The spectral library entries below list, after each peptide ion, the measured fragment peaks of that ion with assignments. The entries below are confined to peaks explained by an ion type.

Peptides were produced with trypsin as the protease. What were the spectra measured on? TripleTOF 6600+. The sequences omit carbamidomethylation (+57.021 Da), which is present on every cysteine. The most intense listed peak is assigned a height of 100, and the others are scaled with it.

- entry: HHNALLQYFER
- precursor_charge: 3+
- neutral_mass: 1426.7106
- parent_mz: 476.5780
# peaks
175.1176 <15> <y1>
230.6044 <4> <b4++>
247.1351 <4> <a2>
275.1301 <7> <b2>
304.1626 <9> <y2>
371.6866 <7> <y5++>
389.1667 <7> <b3>
451.2345 <26> <y3>
460.2057 <52> <b4>
573.2856 <100> <b5>
614.2919 <7> <y4>
686.3663 <31> <b6>
725.3281 <28> <y5-NH3>
742.3588 <72> <y5>
814.4451 <10> <b7>
855.4250 <22> <y6>
ID confidence: secure

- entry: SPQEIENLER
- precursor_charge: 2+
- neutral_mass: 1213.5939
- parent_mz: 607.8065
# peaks
157.0985 <27> <a2>
175.1181 <27> <y1>
185.0907 <18> <b2>
304.1597 <18> <y2>
442.1887 <36> <b4>
555.2866 <22> <b5>
564.2828 <27> <y9++>
660.3359 <49> <y5>
773.4165 <45> <y6>
902.4490 <100> <y7>
1013.4844 <18> <y8-NH3>
1030.5253 <64> <y8>
ID confidence: secure